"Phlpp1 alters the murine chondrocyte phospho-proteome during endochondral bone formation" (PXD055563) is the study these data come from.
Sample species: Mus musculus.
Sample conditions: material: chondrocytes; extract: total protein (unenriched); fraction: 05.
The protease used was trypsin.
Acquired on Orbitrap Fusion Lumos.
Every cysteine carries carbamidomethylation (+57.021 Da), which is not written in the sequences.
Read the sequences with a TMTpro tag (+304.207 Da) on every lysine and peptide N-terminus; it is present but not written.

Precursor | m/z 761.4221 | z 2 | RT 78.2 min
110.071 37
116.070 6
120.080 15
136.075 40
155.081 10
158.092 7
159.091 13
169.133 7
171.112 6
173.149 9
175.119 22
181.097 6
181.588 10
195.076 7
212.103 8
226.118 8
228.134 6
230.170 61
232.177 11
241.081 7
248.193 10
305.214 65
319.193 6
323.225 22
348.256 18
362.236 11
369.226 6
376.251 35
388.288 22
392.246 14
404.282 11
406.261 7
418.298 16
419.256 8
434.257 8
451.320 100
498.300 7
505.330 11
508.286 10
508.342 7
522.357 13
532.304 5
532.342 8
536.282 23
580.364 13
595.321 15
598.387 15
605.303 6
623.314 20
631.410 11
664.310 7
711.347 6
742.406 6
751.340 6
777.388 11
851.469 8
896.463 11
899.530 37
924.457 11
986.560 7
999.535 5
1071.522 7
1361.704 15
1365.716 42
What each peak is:
120.080	imm(F)
305.214	whole tag
348.256	a1
376.251	b1
451.320	y1
508.286	a2
536.282	b2
595.321	a3
598.387	y2
605.303	b3-H2O
623.314	b3
777.388	b5
896.463	a6
899.530	y5
924.457	b6
986.560	y6
1071.522	b7
Candidate: ACSPGFFK (99%)
Calculated mass: 1520.8307 Da | Explained intensity: 41% | Bond coverage: 6 of 7 | Neutral mass: 1520.830 Da | Residues the ladder does not order: P4-G5